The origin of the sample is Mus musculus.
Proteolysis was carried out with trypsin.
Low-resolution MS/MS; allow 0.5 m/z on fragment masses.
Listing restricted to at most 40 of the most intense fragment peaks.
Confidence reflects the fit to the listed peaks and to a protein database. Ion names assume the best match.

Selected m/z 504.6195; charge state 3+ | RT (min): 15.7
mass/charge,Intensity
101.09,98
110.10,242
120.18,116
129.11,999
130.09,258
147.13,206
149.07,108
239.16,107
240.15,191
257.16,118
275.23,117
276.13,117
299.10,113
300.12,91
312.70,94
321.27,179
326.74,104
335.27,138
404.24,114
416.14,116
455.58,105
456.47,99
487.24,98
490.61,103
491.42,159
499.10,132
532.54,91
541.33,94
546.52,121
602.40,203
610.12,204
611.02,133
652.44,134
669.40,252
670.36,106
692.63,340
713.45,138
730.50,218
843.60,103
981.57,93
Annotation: {"y1": 147.13, "y2": 275.23, "y5": 602.40, "y6": 730.50, "y7": 843.60, "y11++": 692.63, "b3": 404.24, "b5": 669.40, "b5++": 335.27, "b8": 981.57, "b8++": 491.42, "y1-H2O": 129.11, "y6-NH3": 713.45, "b5-NH3": 652.44, "a1": 101.09, "b9-H2O++ or y9-NH3++": 546.52, "immonium H": 110.10, "immonium F": 120.18, "b5 isotope": 670.36}
Likeliest peptide: KFQQHIQAQQKK, probability 99%
Calculated mass: 1510.8368 Da
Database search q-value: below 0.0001
Neutral mass: 1510.837 Da
Order not fixed by the main ion series: F2-Q3, Q4-H5